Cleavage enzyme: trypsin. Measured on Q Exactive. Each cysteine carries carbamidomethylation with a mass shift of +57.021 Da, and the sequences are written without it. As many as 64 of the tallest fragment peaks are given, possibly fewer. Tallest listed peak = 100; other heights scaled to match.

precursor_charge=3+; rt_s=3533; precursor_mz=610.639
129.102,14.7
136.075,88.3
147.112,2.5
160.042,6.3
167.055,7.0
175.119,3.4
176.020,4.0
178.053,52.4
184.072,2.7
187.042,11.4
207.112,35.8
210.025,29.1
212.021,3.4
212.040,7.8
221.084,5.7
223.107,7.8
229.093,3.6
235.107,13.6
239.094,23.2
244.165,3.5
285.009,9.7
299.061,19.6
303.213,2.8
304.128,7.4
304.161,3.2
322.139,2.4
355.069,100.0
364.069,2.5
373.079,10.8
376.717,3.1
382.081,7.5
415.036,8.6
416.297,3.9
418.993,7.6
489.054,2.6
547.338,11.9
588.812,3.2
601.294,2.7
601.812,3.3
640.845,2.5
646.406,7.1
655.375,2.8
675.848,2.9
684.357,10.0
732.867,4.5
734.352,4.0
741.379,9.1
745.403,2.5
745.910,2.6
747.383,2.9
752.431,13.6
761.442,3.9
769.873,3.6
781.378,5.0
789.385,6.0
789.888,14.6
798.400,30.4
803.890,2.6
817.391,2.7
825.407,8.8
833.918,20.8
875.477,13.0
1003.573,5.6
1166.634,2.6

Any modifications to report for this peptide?
No, none to report.

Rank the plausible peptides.
YANNSNYKNDVMIRK
Confidence: secure, 99%

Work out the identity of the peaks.
129.102 y1-H2O
136.075 immonium Y
147.112 y1
207.112 a2
229.093 internal NN
235.107 b2
303.213 y2
416.297 y3
547.338 y4
640.845 y10++
646.406 y5
675.848 y11-NH3++
684.357 y11++
732.867 y12-NH3++
741.379 y12++
789.888 y13-NH3++
798.400 y13++
825.407 y14-NH3++
833.918 y14++
875.477 y7
1003.573 y8
1166.634 y9

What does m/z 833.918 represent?
That's y14++ at m/z 833.918, in other words the last 14 residues (ANNSNYKNDVMIRK), charge 2+.

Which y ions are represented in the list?
y1, y2, y3, y4, y5, y7, y8, y9, y10, y11, y12, y13 and y14.

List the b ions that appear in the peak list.
b2.